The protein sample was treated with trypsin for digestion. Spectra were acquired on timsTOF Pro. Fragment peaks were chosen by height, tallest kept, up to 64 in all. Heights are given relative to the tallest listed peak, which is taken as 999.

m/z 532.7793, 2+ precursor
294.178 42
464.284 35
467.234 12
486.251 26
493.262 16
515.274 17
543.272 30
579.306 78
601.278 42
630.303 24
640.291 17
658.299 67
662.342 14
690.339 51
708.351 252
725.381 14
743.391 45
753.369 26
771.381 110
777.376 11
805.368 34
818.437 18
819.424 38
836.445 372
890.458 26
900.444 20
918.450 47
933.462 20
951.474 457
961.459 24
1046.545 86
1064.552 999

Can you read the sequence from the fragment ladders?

Given a precursor m/z of 532.7793 and a charge of 2+, the neutral mass equals 1063.544 Da.

Take water plus a proton (19.018) as the start and read the y series from the C-terminus:
y2 294.178: +275.160 = a gap that may be F + K (this step gives no order)
y4 464.284: +170.106 = a gap that may be A + V, or G + L/I (this step gives no order)
y5 579.306: +115.022 = D
y6 708.351: +129.045 = E
y7 836.445: +128.094 = K
y8 951.474: +115.029 = D
What remains between the final y ion and the whole peptide (MH+)? 113.08 = L/I

b ions in order from the N-terminus, measured from a proton (1.007):
b? 486.251: +485.244 = an unread stretch
b? 601.278: +115.027 = D
b? 658.299: +57.021 = G
b? 771.381: +113.082 = L/I
b? 918.450: +147.069 = F
Step from the final b ion to the whole peptide (MH+ - H2O): 128.09 = K

The matched peptide is LDKEDGIFK, calculated mass 1063.555 Da. Telling L from I takes more than these masses.

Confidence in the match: confident, 99%
Peaks accounted for: 1064.552 precursor; 951.474 y8; 836.445 y7; 708.351 y6; 771.381 b7; 579.306 y5; 658.299 b6; 690.339 y6-H2O; 918.450 b8; 743.391 a7; 294.178 y2; 601.278 b5; 819.424 y7-NH3; 464.284 y4; 486.251 b4; 890.458 a8; 753.369 b7-H2O; 630.303 a6; 933.462 y8-H2O; 900.444 b8-H2O; 818.437 y7-H2O; 640.291 b6-H2O; 467.234 y8-H2O²⁺